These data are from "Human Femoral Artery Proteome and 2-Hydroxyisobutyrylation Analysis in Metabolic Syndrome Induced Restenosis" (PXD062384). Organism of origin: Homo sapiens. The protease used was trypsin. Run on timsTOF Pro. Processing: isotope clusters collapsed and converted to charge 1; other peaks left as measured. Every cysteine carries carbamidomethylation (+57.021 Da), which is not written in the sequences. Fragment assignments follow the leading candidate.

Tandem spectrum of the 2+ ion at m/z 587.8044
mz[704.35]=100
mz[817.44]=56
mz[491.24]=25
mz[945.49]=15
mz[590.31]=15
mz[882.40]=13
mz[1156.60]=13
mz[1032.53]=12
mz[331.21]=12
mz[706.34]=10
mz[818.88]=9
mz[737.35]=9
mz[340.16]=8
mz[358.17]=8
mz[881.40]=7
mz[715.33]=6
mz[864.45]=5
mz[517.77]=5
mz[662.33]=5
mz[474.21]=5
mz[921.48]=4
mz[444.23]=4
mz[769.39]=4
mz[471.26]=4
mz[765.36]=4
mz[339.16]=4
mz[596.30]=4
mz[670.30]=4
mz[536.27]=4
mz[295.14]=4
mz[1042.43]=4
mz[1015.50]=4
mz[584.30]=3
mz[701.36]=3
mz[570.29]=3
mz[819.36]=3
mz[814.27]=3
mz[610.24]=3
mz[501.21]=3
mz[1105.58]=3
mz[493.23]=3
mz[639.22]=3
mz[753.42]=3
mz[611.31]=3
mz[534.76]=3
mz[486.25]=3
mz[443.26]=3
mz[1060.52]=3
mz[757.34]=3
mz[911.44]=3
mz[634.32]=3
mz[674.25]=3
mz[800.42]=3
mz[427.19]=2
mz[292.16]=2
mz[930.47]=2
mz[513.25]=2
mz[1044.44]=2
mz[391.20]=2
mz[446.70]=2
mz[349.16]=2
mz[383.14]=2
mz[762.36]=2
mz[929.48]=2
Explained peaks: y3 +GVR 331.21; y4 +C 491.24; y5 +V 590.31; y6 +N 704.35; y7 +I 817.44; y8 +Q 945.49; y9 +S 1032.53; b4 358.17; b5 +I 471.26; y4-NH3 474.21; y7-NH3 800.42; y9-NH3 1015.50; b4-H2O 340.16
Assignment: AASQINVCGVR, probability 0.99
Molecular formula: C47H83N17O16S
Calculated monoisotopic mass: 1173.5924 Da
Error: +1.5 ppm
From protein: KN motif and ankyrin repeat domain-containing protein 1 (KANK1, Q14678)
Organism: Homo sapiens
Residues whose order the peaks leave open: G9-R11